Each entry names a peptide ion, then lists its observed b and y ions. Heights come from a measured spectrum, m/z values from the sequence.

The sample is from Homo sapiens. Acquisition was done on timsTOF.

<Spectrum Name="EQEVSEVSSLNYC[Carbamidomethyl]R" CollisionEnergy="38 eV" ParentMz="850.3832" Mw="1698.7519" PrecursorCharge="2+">
<mz_array>335.150 387.151 486.219 498.213 573.251 612.256 702.294 725.340 801.362 812.372 888.395 899.404 975.427 998.472 1088.511 1127.515 1214.547 1313.615 1365.617</mz_array>
<intensity_array>100 93 50 28 42 43 54 41 51 59 28 59 44 32 25 35 53 40 50</intensity_array>
<ann>"y2+" "b3+" "b4+" "y3+" "b5+" "y4+" "b6+" "y5+" "b7+" "y6+" "b8+" "y7+" "b9+" "y8+" "b10+" "y9+" "y10+" "y11+" "b12+"</ann>
</Spectrum>

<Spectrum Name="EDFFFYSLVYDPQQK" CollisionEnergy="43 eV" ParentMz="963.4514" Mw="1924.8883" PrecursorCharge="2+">
<mz_array>245.077 275.171 392.145 403.230 500.283 539.214 615.310 686.282 778.373 849.345 877.441 936.377 990.525 1049.461 1077.557 1148.530 1240.621 1311.593 1387.689 1426.620 1534.758</mz_array>
<intensity_array>24 51 36 27 74 70 17 43 100 13 48 40 29 34 42 9 9 23 15 32 21</intensity_array>
<ann>"b2+" "y2+" "b3+" "y3+" "y4+" "b4+" "y5+" "b5+" "y6+" "b6+" "y7+" "b7+" "y8+" "b8+" "y9+" "b9+" "y10+" "b10+" "y11+" "b11+" "y12+"</ann>
</Spectrum>

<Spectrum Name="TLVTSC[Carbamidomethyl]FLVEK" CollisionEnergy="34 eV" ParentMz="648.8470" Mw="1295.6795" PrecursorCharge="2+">
<mz_array>215.139 276.155 314.207 375.224 415.255 488.308 635.376 795.407 882.439 922.470 983.487 1082.555 1195.639</mz_array>
<intensity_array>28 68 57 48 38 28 39 26 59 46 100 35 56</intensity_array>
<ann>"b2+" "y2+" "b3+" "y3+" "b4+" "y4+" "y5+" "y6+" "y7+" "b8+" "y8+" "y9+" "y10+"</ann>
</Spectrum>

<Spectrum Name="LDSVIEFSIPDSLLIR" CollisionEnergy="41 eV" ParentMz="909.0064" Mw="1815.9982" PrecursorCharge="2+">
<mz_array>229.118 288.203 316.150 401.287 415.219 514.371 528.303 601.403 657.345 716.430 804.414 813.483 891.446 926.567 1004.530 1013.599 1160.667 1289.710 1303.642 1402.794 1416.726 1529.810</mz_array>
<intensity_array>8 13 13 5 20 13 7 23 4 9 24 100 16 24 5 23 25 19 2 6 3 6</intensity_array>
<ann>"b2+" "y2+" "b3+" "y3+" "b4+" "y4+" "b5+" "y5+" "b6+" "y6+" "b7+" "y7+" "b8+" "y8+" "b9+" "y9+" "y10+" "y11+" "b12+" "y12+" "b13+" "b14+"</ann>
</Spectrum>

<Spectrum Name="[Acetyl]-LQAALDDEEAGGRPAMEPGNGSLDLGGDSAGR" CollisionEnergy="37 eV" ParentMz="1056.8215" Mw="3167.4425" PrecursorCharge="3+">
<mz_array>355.198 390.210 426.235 539.319 562.258 619.279 686.826 732.363 751.348 768.868 834.388 847.390 898.415 898.910 900.913 960.474 1007.474 1027.458 1032.968 1035.985 1071.503 1098.495 1104.528 1136.025 1219.050 1258.059 1275.592 1275.593 1315.573 1368.639 1372.115 1372.645 1407.633 1443.152 1497.673</mz_array>
<intensity_array>56 54 49 90 80 42 60 46 33 100 65 29 30 68 71 22 89 44 27 74 48 67 22 46 71 44 41 43 55 42 29 48 28 57 41</intensity_array>
<ann>"b3+" "y4+" "b4+" "b5+" "y6+" "y7+" "y15++" "y8+" "y16++" "b15++" "b16++" "y9+" "b8+" "b17++" "y19++" "y10+" "y21++" "b9+" "b20++" "y22++" "y23++" "b10+" "y12+" "y24++" "b24++" "y26++" "y14+" "b25++" "y27++" "b13+" "y28++" "y15+" "y29++" "y30++" "b31++"</ann>
</Spectrum>

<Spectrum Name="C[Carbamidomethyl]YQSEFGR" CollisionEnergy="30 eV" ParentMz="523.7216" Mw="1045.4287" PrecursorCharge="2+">
<mz_array>232.140 324.101 379.209 452.160 508.251 539.192 595.283 668.234 723.342 886.405</mz_array>
<intensity_array>16 13 22 11 9 7 100 6 75 20</intensity_array>
<ann>"y2+" "b2+" "y3+" "b3+" "y4+" "b4+" "y5+" "b5+" "y6+" "y7+"</ann>
</Spectrum>

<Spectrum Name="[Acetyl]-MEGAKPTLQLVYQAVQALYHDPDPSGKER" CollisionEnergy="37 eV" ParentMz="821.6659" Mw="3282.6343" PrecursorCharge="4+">
<mz_array>303.101 304.162 337.185 360.122 435.723 499.752 556.294 559.254 569.268 605.829 650.799 673.363 687.360 707.341 742.860 751.390 757.355 786.908 788.390 806.889 856.424 870.439 885.442 891.942 900.472 935.990 955.971 998.498 1000.469 1037.503 1087.037 1111.582 1137.528 1210.650 1306.147 1413.676</mz_array>
<intensity_array>51 16 57 34 81 68 49 38 25 80 29 74 71 54 65 59 44 99 51 42 55 25 47 78 36 54 86 78 38 100 57 31 32 26 50 34</intensity_array>
<ann>"b2+" "y2+" "y6++" "b3+" "b8++" "b9++" "b10++" "b5+" "y10++" "b11++" "y11++" "y6+" "b12++" "y12++" "y13++" "b13++" "b7+" "b14++" "y7+" "y14++" "y15++" "b8+" "y8+" "y16++" "b16++" "b17++" "y17++" "b9+" "y9+" "y18++" "y19++" "b10+" "y10+" "b11+" "b23++" "y12+"</ann>
</Spectrum>

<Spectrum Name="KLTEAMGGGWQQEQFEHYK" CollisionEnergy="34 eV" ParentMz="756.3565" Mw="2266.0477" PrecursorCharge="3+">
<mz_array>242.186 310.176 343.234 423.213 447.235 472.277 490.727 516.253 543.314 554.757 576.278 580.282 618.786 644.311 674.354 708.832 711.826 723.346 731.376 797.358 845.419 846.396 851.405 862.878 962.918 979.447 980.447 1013.442 1031.498 1060.978 1069.984 1108.506 1159.556 1236.564 1287.615 1479.665</mz_array>
<intensity_array>26 22 32 30 38 65 53 58 55 49 23 59 62 42 60 66 48 21 40 34 36 30 26 45 57 60 31 100 71 39 45 32 24 48 39 20</intensity_array>
<ann>"b2+" "y2+" "b3+" "b9++" "y3+" "b4+" "y7++" "b10++" "b5+" "y8++" "y4+" "b11++" "y9++" "b12++" "b6+" "b13++" "y10++" "y5+" "b7+" "y13++" "b9+" "b15++" "y6+" "y14++" "y16++" "b17++" "y7+" "y17++" "b10+" "b18++" "y18++" "y8+" "b11+" "y9+" "b12+" "y11+"</ann>
</Spectrum>

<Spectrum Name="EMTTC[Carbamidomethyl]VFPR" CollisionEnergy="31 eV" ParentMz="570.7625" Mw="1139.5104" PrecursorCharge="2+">
<mz_array>261.090 272.172 362.138 419.240 463.186 518.309 678.339 722.285 779.387 880.435 1011.475</mz_array>
<intensity_array>42 27 13 69 18 87 100 20 97 88 33</intensity_array>
<ann>"b2+" "y2+" "b3+" "y3+" "b4+" "y4+" "y5+" "b6+" "y6+" "y7+" "y8+"</ann>
</Spectrum>

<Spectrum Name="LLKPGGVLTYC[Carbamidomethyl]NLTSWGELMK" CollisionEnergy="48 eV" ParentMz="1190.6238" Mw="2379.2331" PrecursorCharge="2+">
<mz_array>355.270 391.237 520.280 577.301 665.434 951.460 1338.618</mz_array>
<intensity_array>67 100 40 17 26 82 44</intensity_array>
<ann>"b3+" "y3+" "y4+" "y5+" "b7+" "y8+" "y11+"</ann>
</Spectrum>

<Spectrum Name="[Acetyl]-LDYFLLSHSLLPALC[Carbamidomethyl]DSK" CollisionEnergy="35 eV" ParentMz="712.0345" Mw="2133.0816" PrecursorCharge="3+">
<mz_array>271.129 395.692 434.192 509.202 552.292 559.779 581.261 616.322 620.821 622.286 664.337 693.324 694.345 720.879 721.390 777.421 790.376 807.429 850.956 903.460 932.487 990.001 1016.544 1103.577 1118.552 1231.636 1240.635 1327.667</mz_array>
<intensity_array>39 34 15 31 26 100 25 38 44 39 46 30 71 26 25 26 44 22 28 31 56 28 46 21 18 24 24 36</intensity_array>
<ann>"b2+" "y7++" "b3+" "y4+" "y10++" "b9++" "b4+" "b10++" "y11++" "y5+" "y12++" "y6+" "b5+" "y13++" "b12++" "y14++" "y7+" "b6+" "y15++" "y8+" "y16++" "y17++" "y9+" "y10+" "b9+" "b10+" "y11+" "y12+"</ann>
</Spectrum>